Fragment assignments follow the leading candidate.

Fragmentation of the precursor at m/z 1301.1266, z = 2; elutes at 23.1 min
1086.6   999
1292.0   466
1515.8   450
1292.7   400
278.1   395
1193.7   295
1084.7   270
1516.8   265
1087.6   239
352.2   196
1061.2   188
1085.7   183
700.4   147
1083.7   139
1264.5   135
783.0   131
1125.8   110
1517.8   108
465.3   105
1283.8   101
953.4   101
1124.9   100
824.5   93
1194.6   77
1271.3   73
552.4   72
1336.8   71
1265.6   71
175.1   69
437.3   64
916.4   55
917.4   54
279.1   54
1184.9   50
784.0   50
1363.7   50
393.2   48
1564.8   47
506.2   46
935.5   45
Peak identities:
y(1) 175.1
y(2) 278.1
b(3) 352.2
y(3) 393.2
a(4) 437.3
b(4) 465.3
y(4) 506.2
b(5) 552.4
y(6) 700.4
b(8) 824.5
y(8) 916.4
b(9)-H2O 935.5
b(9) 953.4
y(21)++ 1124.9
y(22)++ 1193.7
y(11) 1264.5
y(11) iso1 1265.6
prec-H2O++ 1292.0
b(13) 1336.8
y(12) 1363.7
Call: LTHLSSGKEIGNVGYQSEGHLDCR via the M+1 peak - probable
Mods: none; Share of listed intensity explained: 40%; Bonds covered: 14 of 23; From protein: Protein Shroom2 (Shroom2, A2ALU4); Location: 378-401; Species: Mus musculus; Observed mass: 2600.239 Da (M+1 peak)

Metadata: Sample from Mus musculus. The peptides come from proteins digested with trypsin. These are HCD spectra acquired on Orbitrap Fusion. Fragment tolerance: 0.5 m/z.